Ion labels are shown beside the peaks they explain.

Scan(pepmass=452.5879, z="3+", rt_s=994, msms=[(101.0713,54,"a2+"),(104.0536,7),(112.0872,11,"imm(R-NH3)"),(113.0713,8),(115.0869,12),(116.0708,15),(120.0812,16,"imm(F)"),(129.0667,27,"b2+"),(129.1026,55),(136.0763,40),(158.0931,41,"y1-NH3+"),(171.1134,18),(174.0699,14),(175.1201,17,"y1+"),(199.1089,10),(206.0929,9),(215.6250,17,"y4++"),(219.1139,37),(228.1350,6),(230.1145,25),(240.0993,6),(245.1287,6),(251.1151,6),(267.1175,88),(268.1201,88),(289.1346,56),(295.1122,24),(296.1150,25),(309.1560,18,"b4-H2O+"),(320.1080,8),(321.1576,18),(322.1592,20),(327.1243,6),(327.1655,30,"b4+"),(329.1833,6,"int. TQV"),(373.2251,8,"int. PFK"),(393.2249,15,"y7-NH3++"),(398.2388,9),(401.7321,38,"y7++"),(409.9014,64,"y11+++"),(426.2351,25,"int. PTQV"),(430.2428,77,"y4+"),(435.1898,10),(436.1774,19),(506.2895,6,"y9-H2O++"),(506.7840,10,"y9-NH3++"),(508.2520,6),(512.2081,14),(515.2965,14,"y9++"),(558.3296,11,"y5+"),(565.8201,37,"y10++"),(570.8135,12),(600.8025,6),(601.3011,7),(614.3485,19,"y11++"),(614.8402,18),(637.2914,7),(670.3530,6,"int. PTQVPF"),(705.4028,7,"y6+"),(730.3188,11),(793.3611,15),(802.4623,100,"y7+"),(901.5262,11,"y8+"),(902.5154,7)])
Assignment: GAPTQVPFKPTGR
Confidence: firm, 99%
PTMs: none
Calculated mass: 1354.7357 Da
Precursor error: +4.5 ppm
Intensity explained: 48%
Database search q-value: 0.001
Residues whose order the peaks leave open: G1-A2, P10-G12

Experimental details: Source species: Desulfofundulus sp. TPOSR. The sample: strain: TPOSR (DSM 110707); genome: GCF_011393055.1; material: cells; treatment: lactate (20 mM) as electron donor; time: mid-exponential phase. The digest was prepared with trypsin. MS2 spectra: HCD, acquired on Orbitrap Exploris 480.